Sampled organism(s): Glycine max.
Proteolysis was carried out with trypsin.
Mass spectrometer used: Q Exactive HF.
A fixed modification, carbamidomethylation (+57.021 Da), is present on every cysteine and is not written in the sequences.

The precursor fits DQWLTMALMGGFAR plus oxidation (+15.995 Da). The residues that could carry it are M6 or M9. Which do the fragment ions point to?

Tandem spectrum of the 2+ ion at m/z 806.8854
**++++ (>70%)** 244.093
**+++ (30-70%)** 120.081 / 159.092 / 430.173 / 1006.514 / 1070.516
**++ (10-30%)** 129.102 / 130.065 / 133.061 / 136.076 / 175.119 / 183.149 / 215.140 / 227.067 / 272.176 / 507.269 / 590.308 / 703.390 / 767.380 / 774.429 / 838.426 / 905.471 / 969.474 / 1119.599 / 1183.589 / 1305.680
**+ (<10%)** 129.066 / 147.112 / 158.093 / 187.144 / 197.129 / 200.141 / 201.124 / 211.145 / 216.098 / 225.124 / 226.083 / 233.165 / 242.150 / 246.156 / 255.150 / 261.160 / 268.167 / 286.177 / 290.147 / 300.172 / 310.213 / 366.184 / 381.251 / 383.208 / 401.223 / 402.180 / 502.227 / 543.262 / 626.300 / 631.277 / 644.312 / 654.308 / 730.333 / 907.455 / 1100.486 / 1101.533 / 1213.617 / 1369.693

So it is M9: DQWLTMALM[Oxidation]GGFAR. The modification must be on M9, not on M6, to fit y(6) at 654.308, y(7) at 767.380 and y(8) at 838.426.

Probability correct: 0.99
Peak identities:
120.081 F immonium
158.093 y(1)-NH3
159.092 W immonium
175.119 y(1)
187.144 int. LT-CO
197.129 int. LT-H2O
215.140 int. LT
216.098 a(2)
226.083 b(2)-H2O
227.067 b(2)-NH3
244.093 b(2)
246.156 y(2)
272.176 int. WL-CO
300.172 int. WL
402.180 a(3)
430.173 b(3)
507.269 y(5)
543.262 b(4)
590.308 y(6)-CH4SO
626.300 b(5)-H2O
644.312 b(5)
654.308 y(6)
703.390 y(7)-CH4SO
767.380 y(7)
774.429 y(8)-CH4SO
838.426 y(8)
905.471 y(9)-CH4SO
969.474 y(9)
1006.514 y(10)-CH4SO
1070.516 y(10)
1119.599 y(11)-CH4SO
1183.589 y(11)
1305.680 y(12)-CH4SO
1369.693 y(12)